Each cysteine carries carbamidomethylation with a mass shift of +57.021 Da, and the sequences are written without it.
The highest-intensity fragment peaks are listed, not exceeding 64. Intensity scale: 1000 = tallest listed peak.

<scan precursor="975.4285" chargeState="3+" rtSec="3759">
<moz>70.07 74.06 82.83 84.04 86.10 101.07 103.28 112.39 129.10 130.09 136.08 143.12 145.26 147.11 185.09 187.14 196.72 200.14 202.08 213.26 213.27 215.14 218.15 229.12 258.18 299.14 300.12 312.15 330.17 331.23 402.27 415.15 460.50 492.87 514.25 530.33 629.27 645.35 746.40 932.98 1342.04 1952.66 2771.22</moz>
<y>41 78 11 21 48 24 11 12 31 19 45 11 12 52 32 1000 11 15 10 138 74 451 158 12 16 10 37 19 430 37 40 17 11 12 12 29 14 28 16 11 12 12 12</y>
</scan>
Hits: {"TLDPSDSQYRGDYYNSNDSTDQAIAK": "90%"}
Theoretical neutral mass: 2923.2744 Da | Precursor mass error: -3.7 ppm | Matched intensity: 88% | Bond coverage: 11 of 25 | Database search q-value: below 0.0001 | Species: Cryptococcus neoformans | Order taken from the database: T1-L2, P4-S5, S7-S19
Annotated peaks: 70.07 Imm-P, 74.06 y1++, 84.04 Imm-Q-NH3, 86.10 Imm-L/I, 101.07 Imm-Q, 129.10 y1-H2O, 130.09 y1-NH3, 136.08 Imm-Y, 147.11 y1, 185.09 internal PS, 187.14 a2, 200.14 y2-H2O, 202.08 internal NS, 215.14 b2, 218.15 y2, 229.12 internal LD, 300.12 internal DPS, 312.15 b3-H2O, 330.17 b3, 331.23 y3, 402.27 y4, 415.15 internal DPSD, 514.25 b5, 530.33 y5, 629.27 b6, 645.35 y6, 746.40 y7

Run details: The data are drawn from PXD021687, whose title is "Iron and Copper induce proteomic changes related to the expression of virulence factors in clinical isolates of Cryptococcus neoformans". The origin of the sample is Cryptococcus neoformans VNI. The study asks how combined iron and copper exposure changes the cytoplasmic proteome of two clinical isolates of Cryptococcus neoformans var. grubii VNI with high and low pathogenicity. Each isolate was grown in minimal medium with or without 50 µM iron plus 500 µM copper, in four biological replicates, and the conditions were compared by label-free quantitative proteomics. Cells were broken by bead beating in lysis buffer and the cytoplasmic extract was cleaned on a concentrator gel. Proteins were reduced, alkylated and digested in-gel with trypsin. Label-free nanoLC-MS/MS was run on an EASY-nLC1000 with a Q Exactive HF. Conditions of this sample: strain: clinical isolate 2807 (VNI); material: cytoplasmic protein extract of yeast cells; medium: minimal medium. The proteins were cleaved with trypsin. MS used: Q Exactive HF.